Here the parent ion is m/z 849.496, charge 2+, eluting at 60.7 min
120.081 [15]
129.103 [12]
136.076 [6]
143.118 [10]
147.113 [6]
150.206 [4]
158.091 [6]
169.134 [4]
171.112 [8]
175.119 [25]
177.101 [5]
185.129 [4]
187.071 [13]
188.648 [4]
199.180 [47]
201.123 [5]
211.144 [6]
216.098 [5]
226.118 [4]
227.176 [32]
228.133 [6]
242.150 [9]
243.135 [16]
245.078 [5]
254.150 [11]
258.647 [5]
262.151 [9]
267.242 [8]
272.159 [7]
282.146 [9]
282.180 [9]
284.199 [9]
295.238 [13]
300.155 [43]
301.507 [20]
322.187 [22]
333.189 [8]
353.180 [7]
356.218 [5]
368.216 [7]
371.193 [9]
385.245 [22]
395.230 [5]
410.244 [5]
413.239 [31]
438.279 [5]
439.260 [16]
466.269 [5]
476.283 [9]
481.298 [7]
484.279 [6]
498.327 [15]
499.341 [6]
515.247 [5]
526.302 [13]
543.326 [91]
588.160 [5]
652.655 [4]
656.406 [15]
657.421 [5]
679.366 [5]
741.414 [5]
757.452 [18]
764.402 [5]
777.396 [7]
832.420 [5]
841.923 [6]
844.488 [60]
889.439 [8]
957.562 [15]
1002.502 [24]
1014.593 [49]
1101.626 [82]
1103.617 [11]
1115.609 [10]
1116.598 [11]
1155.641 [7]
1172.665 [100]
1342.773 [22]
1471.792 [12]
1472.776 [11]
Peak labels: 175.119 -> y1 +R; 262.151 -> y2 +S; 333.189 -> y3 +A; 543.326 -> y5 +PL; 656.406 -> y6 +I; 757.452 -> y7 +T; 844.488 -> y8 +S; 957.562 -> y9 +L; 1014.593 -> y10 +G; 1101.626 -> y11 +S; 1172.665 -> y12 +A; 1342.773 -> y14 +GI; 227.176 -> b2 +IL; 356.218 -> b3 +E; 413.239 -> b4 +G; 741.414 -> b8; 158.091 -> y1-17; 526.302 -> y5-17; 395.230 -> b4-18; 199.180 -> a2; 385.245 -> a4; 143.118 -> int. GI-28; 171.112 -> int. GI; 185.129 -> int. IA; 187.071 -> int. EG; 201.123 -> int. LS; 211.144 -> int. IP; 216.098 -> int. ASG; 242.150 -> int. GIA; 243.135 -> int. LE; 254.150 -> int. IAS-18; 272.159 -> int. IAS; 282.146 -> int. LEG-18; 282.180 -> int. PLA; 300.155 -> int. LEG; 371.193 -> int. EGIA
Peptide: ILEGIASGLSTIPLASR
Posterior probability: 99%
Modified residues: none; Theoretical neutral mass: 1696.9723 Da; Share of listed intensity explained: 69%; Backbone bonds with an ion: 14 of 16; Precursor neutral mass: 1696.977 Da

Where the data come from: The origin of the sample is Streptomyces peucetius subsp. caesius. Enzymatic digestion was performed using trypsin. Spectra were recorded on Q Exactive HF using HCD fragmentation.